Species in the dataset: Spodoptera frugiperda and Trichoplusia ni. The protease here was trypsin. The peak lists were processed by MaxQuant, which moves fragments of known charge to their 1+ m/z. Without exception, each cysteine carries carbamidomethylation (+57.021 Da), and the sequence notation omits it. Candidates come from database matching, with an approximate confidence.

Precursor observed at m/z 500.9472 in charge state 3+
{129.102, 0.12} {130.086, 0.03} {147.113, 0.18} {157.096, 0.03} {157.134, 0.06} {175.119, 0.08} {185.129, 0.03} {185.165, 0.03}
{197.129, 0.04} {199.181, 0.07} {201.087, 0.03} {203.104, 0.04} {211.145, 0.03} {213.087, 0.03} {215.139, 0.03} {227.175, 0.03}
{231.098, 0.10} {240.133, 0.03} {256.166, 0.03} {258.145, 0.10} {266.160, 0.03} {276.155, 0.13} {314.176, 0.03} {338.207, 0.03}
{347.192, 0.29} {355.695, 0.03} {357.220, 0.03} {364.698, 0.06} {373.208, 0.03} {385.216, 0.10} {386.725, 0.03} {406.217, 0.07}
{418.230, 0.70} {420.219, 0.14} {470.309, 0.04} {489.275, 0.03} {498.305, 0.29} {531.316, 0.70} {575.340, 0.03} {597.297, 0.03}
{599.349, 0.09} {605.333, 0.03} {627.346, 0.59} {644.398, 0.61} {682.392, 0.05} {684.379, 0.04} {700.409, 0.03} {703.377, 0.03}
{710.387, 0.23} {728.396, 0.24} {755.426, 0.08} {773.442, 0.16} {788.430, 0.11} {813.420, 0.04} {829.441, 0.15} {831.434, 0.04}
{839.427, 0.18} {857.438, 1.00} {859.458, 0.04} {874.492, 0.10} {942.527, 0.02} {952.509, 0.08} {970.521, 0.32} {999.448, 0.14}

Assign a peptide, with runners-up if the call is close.
VRELETELLAAEK
Confidence: high

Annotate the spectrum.
y1-H2O	129.102
y1-NH3	130.086
y1	147.113
int(LA-CO)	157.134
int(LA)	185.129
int(LL-CO)	199.181
int(AE)	201.087
int(ET-CO)	203.104
int(ET-H2O)	213.087
int(LL)	227.175
int(ET)	231.098
int(LAA)	256.166
y2-H2O	258.145
y5^2	266.160
y2	276.155
b5^2	314.176
y3	347.192
b6-H2O^2	355.695
a3	357.220
b6^2	364.698
b3	385.216
y4	418.230
b7-H2O^2	420.219
a4	470.309
b4	498.305
y5	531.316
a5	599.349
b5	627.346
y6	644.398
b6-H2O	710.387
b6	728.396
y7-H2O	755.426
y7	773.442
a7	829.441
b7-H2O	839.427
b7	857.438
y8	874.492
a8	942.527
b8-H2O	952.509
b8	970.521